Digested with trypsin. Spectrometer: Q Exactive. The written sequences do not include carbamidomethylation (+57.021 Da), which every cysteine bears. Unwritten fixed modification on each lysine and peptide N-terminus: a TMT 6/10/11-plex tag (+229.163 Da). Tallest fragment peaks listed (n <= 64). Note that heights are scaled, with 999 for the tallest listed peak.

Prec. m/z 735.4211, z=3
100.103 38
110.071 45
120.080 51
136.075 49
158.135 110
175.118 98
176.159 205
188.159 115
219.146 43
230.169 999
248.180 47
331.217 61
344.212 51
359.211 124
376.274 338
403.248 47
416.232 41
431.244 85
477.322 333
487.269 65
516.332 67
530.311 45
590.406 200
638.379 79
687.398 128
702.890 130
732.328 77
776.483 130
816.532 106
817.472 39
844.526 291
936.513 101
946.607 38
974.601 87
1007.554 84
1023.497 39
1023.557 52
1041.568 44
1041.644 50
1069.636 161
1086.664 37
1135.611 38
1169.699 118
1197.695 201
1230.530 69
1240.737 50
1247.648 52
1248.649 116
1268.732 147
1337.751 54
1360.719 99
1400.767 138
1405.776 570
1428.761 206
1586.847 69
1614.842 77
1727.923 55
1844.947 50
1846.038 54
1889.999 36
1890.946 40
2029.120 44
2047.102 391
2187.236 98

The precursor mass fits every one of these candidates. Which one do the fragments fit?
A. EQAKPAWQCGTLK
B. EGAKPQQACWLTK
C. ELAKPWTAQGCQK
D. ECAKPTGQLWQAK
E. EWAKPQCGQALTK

B

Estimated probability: 0.99
Ion assignments:
376.274,y1
477.322,y2
590.406,y3
776.483,y4
936.513,y5
1007.554,y6
1135.611,y7
1360.719,y9
1846.038,y12
359.211,b1
416.232,b2
487.269,b3
844.526,b4
1069.636,b6
1197.695,b7
1268.732,b8
1428.761,b9
1614.842,b10
1727.923,b11
331.217,a1
816.532,a4
1041.644,a6
1169.699,a7
1240.737,a8
1400.767,a9
1586.847,a10
230.169,cleaved tag